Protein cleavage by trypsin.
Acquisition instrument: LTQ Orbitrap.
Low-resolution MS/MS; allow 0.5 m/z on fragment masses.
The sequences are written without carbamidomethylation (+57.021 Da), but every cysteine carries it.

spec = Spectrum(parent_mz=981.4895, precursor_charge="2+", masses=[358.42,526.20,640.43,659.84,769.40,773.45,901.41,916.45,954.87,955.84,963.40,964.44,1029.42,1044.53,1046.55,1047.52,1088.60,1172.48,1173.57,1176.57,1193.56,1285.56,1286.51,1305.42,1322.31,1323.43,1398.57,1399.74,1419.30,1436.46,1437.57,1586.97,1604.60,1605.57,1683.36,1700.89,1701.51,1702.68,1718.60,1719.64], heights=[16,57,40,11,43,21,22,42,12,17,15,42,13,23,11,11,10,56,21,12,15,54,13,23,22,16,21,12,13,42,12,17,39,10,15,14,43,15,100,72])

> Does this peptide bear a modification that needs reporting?
Negative.

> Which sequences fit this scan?
TNNSFILQQFENPANPK
Est. probability: 99%

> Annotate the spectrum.
358.42 (y3); 526.20 (y5); 640.43 (y6); 769.40 (y7); 916.45 (y8); 1044.53 (y9); 1172.48 (y10); 1285.56 (y11); 1398.57 (y12); 1046.55 (b9); 1193.56 (b10); 1322.31 (b11); 1436.46 (b12); 1604.60 (b14); 1718.60 (b15); 901.41 (b8-NH3); 1029.42 (b9-NH3); 1176.57 (b10-NH3); 1305.42 (b11-NH3); 1700.89 (b15-H2O); 773.45 (y13^2 or b7-NH3); 1173.57 (y10 13C); 1286.51 (y11 13C); 1323.43 (b11 13C); 1399.74 (y12 13C); 1437.57 (b12 13C); 1605.57 (b14 13C); 1719.64 (b15 13C)

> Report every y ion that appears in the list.
y3, y5, y6, y7, y8, y9, y10, y11 and y12.